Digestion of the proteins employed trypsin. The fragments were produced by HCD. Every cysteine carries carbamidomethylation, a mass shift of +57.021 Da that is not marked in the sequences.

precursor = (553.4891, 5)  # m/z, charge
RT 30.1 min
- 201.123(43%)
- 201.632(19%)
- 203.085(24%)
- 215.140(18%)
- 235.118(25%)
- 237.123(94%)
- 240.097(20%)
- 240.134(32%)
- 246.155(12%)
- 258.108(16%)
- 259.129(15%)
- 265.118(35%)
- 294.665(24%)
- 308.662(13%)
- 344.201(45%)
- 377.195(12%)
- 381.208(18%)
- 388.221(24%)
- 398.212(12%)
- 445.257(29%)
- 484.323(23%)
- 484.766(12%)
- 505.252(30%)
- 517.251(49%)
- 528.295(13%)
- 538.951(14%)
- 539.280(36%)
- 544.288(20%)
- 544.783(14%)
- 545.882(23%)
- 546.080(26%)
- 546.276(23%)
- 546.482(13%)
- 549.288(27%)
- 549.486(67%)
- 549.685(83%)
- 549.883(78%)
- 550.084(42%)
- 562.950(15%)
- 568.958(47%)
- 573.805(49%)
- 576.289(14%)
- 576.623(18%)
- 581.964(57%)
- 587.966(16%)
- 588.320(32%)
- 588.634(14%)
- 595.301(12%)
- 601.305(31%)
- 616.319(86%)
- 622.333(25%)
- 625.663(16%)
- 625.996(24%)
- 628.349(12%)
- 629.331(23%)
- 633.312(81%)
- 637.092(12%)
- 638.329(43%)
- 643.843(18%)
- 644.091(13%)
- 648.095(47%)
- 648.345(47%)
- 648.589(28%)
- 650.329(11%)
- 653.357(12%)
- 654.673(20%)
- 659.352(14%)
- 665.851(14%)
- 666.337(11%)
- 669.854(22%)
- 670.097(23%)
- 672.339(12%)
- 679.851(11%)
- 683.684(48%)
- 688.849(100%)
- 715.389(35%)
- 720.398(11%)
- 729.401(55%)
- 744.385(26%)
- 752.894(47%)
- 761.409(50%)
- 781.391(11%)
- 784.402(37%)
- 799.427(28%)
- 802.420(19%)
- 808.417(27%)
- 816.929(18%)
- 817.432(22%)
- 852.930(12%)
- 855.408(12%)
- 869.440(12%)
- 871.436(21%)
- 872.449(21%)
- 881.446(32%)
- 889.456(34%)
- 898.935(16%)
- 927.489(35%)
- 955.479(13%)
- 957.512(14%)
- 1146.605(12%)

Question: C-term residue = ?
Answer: It is arginine (R).

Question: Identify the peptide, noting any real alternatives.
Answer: SSWRVVSSIEQKTEGAEKKQQMAR (very strong)

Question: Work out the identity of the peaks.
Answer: {"y2+": 246.155, "y3+": 377.195, "y4+": 505.252, "y5+": 633.312, "y6+": 761.409, "y6++": 381.208, "y7++": 445.257, "y10+": 1146.605, "y10++": 573.805, "y11++": 638.329, "y12++": 688.849, "y13++": 752.894, "y14++": 816.929, "y15++": 881.446, "y15+++": 587.966, "y16+++": 625.663, "y17+++": 654.673, "y18+++": 683.684, "b4+": 517.251, "b4++": 259.129, "b5+": 616.319, "b5++": 308.662, "b6+": 715.389, "b7+": 802.420, "b8+": 889.456, "y6-NH3+": 744.385, "y12-H2O++": 679.851, "y14-NH3++": 808.417, "y15-H2O++": 872.449, "b7-H2O+": 784.402, "b8-H2O+": 871.436, "precursor-H2O^5": 549.883, "precursor-NH3^5": 550.084, "int. SI": 201.123, "int. MA": 203.085, "int. EQ-H2O": 240.097, "int. EQ": 258.108, "y16+++ M+1": 625.996, "y14++ M+1": 817.432}

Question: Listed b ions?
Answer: b4, b5, b6, b7 and b8.

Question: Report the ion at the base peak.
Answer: m/z 688.849, ion y12++, the last 12 residues (TEGAEKKQQMAR), charge 2+.